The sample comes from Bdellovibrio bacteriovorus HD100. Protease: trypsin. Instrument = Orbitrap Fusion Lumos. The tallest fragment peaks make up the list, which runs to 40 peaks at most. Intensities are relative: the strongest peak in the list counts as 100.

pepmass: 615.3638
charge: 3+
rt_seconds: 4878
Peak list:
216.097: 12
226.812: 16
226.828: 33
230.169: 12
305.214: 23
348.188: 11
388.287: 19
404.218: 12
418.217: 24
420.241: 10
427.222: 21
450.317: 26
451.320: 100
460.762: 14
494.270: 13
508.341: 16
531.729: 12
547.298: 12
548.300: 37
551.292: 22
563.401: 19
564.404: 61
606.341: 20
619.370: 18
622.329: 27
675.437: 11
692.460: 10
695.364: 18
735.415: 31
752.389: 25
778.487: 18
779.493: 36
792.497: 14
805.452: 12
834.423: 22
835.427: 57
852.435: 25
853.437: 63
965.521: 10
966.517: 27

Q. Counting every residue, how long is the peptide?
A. The peptide has 11 residues.

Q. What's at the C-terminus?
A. Residue: lysine (K).

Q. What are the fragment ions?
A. 451.320 -> y1 +K[+304.2071] | 564.404 -> y2 +L | 692.460 -> y3 +Q | 779.493 -> y4 +S | 420.241 -> b1 +[+304.2071]-D | 548.300 -> b2 +Q | 695.364 -> b3 +F | 752.389 -> b4 +G | 853.437 -> b5 +T | 966.517 -> b6 +L | 675.437 -> y3-NH3 | 835.427 -> b5-H2O | 216.097 -> internal SQ | 305.214 -> cleaved tag

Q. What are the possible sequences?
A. [+304.2071]-DQFGTLVSQLK[+304.2071]
Match probability: 99%

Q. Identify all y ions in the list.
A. y1, y2, y3 and y4.

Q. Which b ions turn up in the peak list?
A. b1, b2, b3, b4, b5 and b6.

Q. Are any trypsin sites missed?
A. None were missed.

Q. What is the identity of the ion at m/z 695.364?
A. Identity of m/z 695.364: b3 - the first 3 residues (DQF), charge 1+.